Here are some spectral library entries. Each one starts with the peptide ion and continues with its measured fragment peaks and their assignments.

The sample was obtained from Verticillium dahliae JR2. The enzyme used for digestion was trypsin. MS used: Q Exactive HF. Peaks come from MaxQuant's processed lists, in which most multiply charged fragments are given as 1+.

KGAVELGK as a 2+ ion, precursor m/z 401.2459
70.066 9
72.081 16 (V immonium)
74.061 9
84.045 15 (E-18 immonium)
84.081 100 (K-17 immonium)
85.945 3
86.097 64 (L/I immonium)
101.071 2
101.108 2 (a1)
102.056 3 (E immonium)
110.071 3
118.086 3
129.102 86 (y1-18)
130.086 29 (y1-17)
141.102 44
143.118 27
147.113 40 (y1)
155.081 17
155.118 3
157.133 4
169.097 3 (b2-17)
171.112 3
175.118 13
183.077 7
183.112 3
186.088 2
186.124 11 (b2)
197.165 2
200.138 2
204.134 12 (y2)
222.231 8
240.134 8 (b3-17)
242.186 3
244.094 2
260.197 13
272.171 3
286.139 6
286.957 2
305.162 3
305.375 2
307.159 4
317.218 7 (y3)
329.182 7
357.175 8 (int(GAVE))
370.220 14
373.232 3
383.221 3
385.255 16
392.731 3 (parent-17^2+)
412.180 3
418.997 3
429.206 2
430.300 3
480.241 3
510.305 2
514.299 3
515.287 4
542.293 13
545.331 3 (y5)
602.347 2
616.372 22 (y6)
632.360 3
673.391 4 (y7)
894.552 6
Certainty: 0.99

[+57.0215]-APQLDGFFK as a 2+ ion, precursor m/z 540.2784
84.045 6 (Q-17 immonium)
84.081 10 (K-17 immonium)
86.097 14 (L/I immonium)
98.060 2
101.071 75 (a1)
110.072 2
115.087 6
120.081 38 (F immonium)
129.103 17 (y1-18)
130.087 11 (y1-17)
136.076 4
143.119 2
147.113 25 (y1)
153.103 20
169.097 2
173.128 2
175.119 2
177.101 1
181.098 6
183.149 5
186.087 5
187.144 5
197.129 1
198.124 15 (a2)
201.124 2
209.091 1
209.129 2
211.144 2
215.138 1
224.755 1
226.119 28 (b2)
238.119 4
276.170 5 (y2-18)
288.203 7
294.181 22 (y2)
309.156 5
320.123 9 (int(DGF))
339.202 6 (int(PQL))
345.213 8
354.173 2 (b3)
397.171 2
405.213 1
433.212 1 (int(LDGF))
437.199 2
441.250 2 (y3)
454.229 11 (int(PQLD))
467.735 11 (y8-17^2+)
498.272 29 (y4)
516.247 1
601.326 4
613.298 16 (y5)
630.326 2
645.393 3
658.322 4 (int(PQLDGF))
708.346 1
726.382 39 (y6)
805.395 2
836.427 11 (y7-18)
837.413 22 (y7-17)
854.440 28 (y7)
866.436 1
946.466 14
951.493 100 (y8)
963.493 68
Certainty: 0.85

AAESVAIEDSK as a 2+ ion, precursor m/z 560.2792
84.045 3 (E-18 immonium)
84.081 12 (K-17 immonium)
86.097 9 (L/I immonium)
102.055 29 (E immonium)
110.071 4
115.087 75 (a2)
120.081 4
129.102 26 (y1-18)
130.086 9 (y1-17)
136.075 3
143.082 100 (b2)
147.113 13 (y1)
157.109 2
157.133 8 (int(AI-28))
158.964 10
159.113 4
166.114 8
171.113 3 (int(VA))
173.092 4 (int(AE-28))
175.118 8
185.128 12 (int(AI))
187.144 4
189.088 2 (int(ES-28))
197.128 3
199.073 16 (int(ES-18))
201.087 14 (int(AE))
216.134 3 (y2-18)
217.082 10 (int(ES))
224.465 3
227.104 2
229.995 3
234.145 51 (y2)
240.134 7 (int(SVA-18))
243.134 3 (int(IE))
244.129 5 (a3)
258.145 12 (int(SVA))
270.107 9 (int(AES-18))
270.143 4
272.125 14 (b3)
288.117 2 (int(AES))
298.139 15
311.172 9
341.143 23 (b4-18)
341.182 2
349.171 30 (y3)
358.157 3
359.157 10 (b4)
369.178 17
371.229 3 (int(SVAI))
387.186 4 (int(AESV))
412.220 4
429.195 3 (int(AIED))
430.231 3
440.215 4 (b5-18)
460.203 10 (y4-18)
478.214 47 (y4)
591.297 38 (y5)
644.324 3 (y6-18)
662.209 3
662.335 84 (y6)
761.405 27 (y7)
848.437 49 (y8)
959.465 5 (y9-18)
977.469 16 (y9)
Certainty: 0.99